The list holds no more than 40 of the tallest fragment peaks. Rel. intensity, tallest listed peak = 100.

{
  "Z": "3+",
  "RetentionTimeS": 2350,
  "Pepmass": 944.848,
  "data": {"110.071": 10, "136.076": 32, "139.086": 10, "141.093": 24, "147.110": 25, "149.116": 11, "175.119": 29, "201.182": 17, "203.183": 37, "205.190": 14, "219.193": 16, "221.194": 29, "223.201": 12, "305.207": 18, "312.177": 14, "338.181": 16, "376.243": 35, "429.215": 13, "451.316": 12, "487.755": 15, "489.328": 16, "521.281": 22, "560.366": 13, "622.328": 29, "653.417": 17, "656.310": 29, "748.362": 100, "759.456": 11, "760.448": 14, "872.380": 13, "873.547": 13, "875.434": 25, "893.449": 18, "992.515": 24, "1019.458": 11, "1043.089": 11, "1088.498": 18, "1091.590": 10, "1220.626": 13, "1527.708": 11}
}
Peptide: [iTRAQ8plex]-ALAAEIK[iTRAQ8plex]PDNLPQDPSPEYR - 0.99
Modifications: an iTRAQ 8-plex tag on the N-terminus and an iTRAQ 8-plex tag on K7; Molecular formula: C112[13C]14H202N32[15N]2O39; Intensity explained: 43%; Bond coverage: 11 of 19; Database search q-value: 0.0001; Source protein: Putative xanthine dehydrogenase-like (C7M84_017828, A0A3R7LTW6); Taxon: Penaeus vannamei; Neutral mass: 2831.522 Da; Specificity: one end was not made by the enzyme; Order not shown by the fragments: A4-E5, P8-D9, N10-L11, P12-D14, P15-E18
What each peak is: 136.076 -> imm(Y), 175.119 -> y1, 338.181 -> y2, 376.243 -> b1, 489.328 -> b2, 560.366 -> b3, 653.417 -> b7²⁺, 748.362 -> y6, 759.456 -> b9²⁺, 760.448 -> b5, 873.547 -> b6, 1043.089 -> b14²⁺, 1088.498 -> y9, 1220.626 -> y19-NH3²⁺, 1527.708 -> y13

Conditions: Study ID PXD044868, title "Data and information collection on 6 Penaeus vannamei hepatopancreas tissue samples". The sample was taken from Penaeus vannamei. Sample details: material: hepatopancreas; treatment: white spot syndrome virus infection; time: 12 h post infection. Protein cleavage by trypsin. Measured on Q Exactive HF.